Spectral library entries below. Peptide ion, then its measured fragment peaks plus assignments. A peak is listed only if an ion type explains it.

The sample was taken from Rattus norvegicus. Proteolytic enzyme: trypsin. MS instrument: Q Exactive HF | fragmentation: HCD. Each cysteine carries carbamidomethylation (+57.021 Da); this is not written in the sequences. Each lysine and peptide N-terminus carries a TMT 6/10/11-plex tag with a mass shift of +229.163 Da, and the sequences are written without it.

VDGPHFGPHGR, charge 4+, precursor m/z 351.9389
[
110.072,67 <imm. H>
112.087,17 <imm. R-NH3>
120.081,17 <imm. F>
158.092,38 <y1-NH3>
175.119,100 <y1>
230.170,48 <cleaved tag>
232.141,35 <y2>
329.238,29 <b1>
335.674,9 <y6++>
368.204,9 <b5++>
369.199,18 <y3>
444.264,24 <b2>
470.248,11 <b7++>
501.288,34 <b3>
523.275,10 <y5>
670.342,12 <y6>
]
Confidence: 99%

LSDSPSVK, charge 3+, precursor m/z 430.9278
[
230.171,65 <cleaved tag>
343.255,21 <b1>
376.276,100 <y1>
475.346,26 <y2>
545.311,46 <b3>
562.377,29 <y3>
614.334,11 <b4-H2O>
632.346,39 <b4>
]
Confidence: 99%

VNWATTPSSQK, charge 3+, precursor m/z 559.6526
[
157.098,20 <internal-PS-CO>
159.092,17 <imm. W>
185.092,38 <internal-PS>
230.171,59 <cleaved tag>
329.240,13 <b1>
376.276,85 <y1>
388.229,43 <y5++>
443.285,35 <b2>
487.306,10 <y2-NH3>
504.335,28 <y2>
591.368,56 <y3>
601.364,14 <a3>
629.362,59 <b3>
678.401,57 <y4>
700.399,47 <b4>
775.453,100 <y5>
783.435,39 <b5-H2O>
801.447,33 <b5>
884.482,14 <b6-H2O>
902.490,21 <b6>
]
Confidence: 99%

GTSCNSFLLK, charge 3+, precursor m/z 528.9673
[
120.081,97 <imm. F>
133.043,7 <imm. C(cam)>
230.171,23 <cleaved tag>
376.276,84 <y1>
388.239,6 <b2>
475.272,21 <b3>
489.361,100 <y2>
602.445,55 <y3>
607.308,6 <a4>
635.303,22 <b4>
749.344,18 <b5>
749.512,14 <y4>
808.384,8 <a6>
818.369,27 <b6-H2O>
836.380,31 <b6>
955.447,6 <a7>
983.446,16 <b7>
]
Confidence: 99%

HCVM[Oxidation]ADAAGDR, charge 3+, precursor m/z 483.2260
[
110.072,11 <imm. H>
158.092,10 <y1-NH3>
175.119,34 <y1>
230.170,100 <cleaved tag>
264.135,22 <b2++>
313.668,23 <b3++>
347.168,9 <y3>
367.229,26 <b1>
387.189,16 <b4++>
418.203,17 <y4>
489.241,36 <y5>
527.260,23 <b2>
604.267,22 <y6>
626.332,13 <b3>
675.304,31 <y7>
758.338,14 <y8-CH4SO>
]
Confidence: 99%